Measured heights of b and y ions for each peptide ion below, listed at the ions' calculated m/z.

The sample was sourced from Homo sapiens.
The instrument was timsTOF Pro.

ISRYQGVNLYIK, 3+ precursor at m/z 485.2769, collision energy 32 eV
```text
- 357.22  80 b(3)
- 423.26  58 y(3)
- 459.74  100 b(8)(2+)
- 648.35  74 b(5)
- 650.39  53 y(5)
- 670.87  100 y(11)(2+)
- 705.37  84 b(6)
- 804.44  74 b(7)
- 918.48  42 b(8)
```

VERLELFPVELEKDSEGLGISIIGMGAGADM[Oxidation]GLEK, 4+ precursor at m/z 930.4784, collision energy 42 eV
```text
- 548.24  88 y(11)(2+)
- 633.30  95 y(13)(2+)
- 708.32  47 y(6)
- 740.43  74 b(6)
- 779.36  44 y(7)
- 836.38  48 y(8)
- 907.42  59 y(9)
- 964.44  45 y(10)
- 986.01  73 b(17)(2+)
- 1071.06  73 b(19)(2+)
- 1083.62  27 b(9)
- 1127.60  100 b(20)(2+)
- 1152.50  97 y(12)
- 1212.66  61 b(10)
- 1227.66  88 b(22)(2+)
- 1284.20  88 b(23)(2+)
```

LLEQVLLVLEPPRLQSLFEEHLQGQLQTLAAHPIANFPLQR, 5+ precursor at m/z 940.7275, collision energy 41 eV
```text
- 227.18  43 b(2)
- 356.22  53 b(3)
- 484.28  44 b(4)
- 583.34  14 b(5)
- 596.83  56 y(10)(2+)
- 696.43  48 b(6)
- 809.51  51 b(7)
- 908.58  27 b(8)
- 988.05  40 y(18)(2+)
- 1052.08  44 y(19)(2+)
- 1055.60  100 y(9)
```

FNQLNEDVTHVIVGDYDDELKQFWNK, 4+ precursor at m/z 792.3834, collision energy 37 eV
```text
- 261.16  77 y(2)
- 262.12  51 b(2)
- 390.18  92 b(3)
- 425.73  66 y(6)(2+)
- 447.24  48 y(3)
- 503.26  21 b(4)
- 546.80  56 y(8)(2+)
- 594.30  44 y(4)
- 604.31  66 y(9)(2+)
- 617.30  85 b(5)
- 722.36  34 y(5)
- 743.35  70 y(11)(2+)
- 800.87  37 y(12)(2+)
- 829.38  68 y(13)(2+)
- 850.46  73 y(6)
- 878.91  100 y(14)(2+)
- 935.45  53 y(15)(2+)
- 963.54  47 y(7)
- 984.99  58 y(16)(2+)
- 1053.52  73 y(17)(2+)
- 1092.58  26 y(8)
- 1275.61  55 y(21)(2+)
- 1297.62  19 b(11)
- 1410.70  33 b(12)
- 1657.75  6 y(13)
```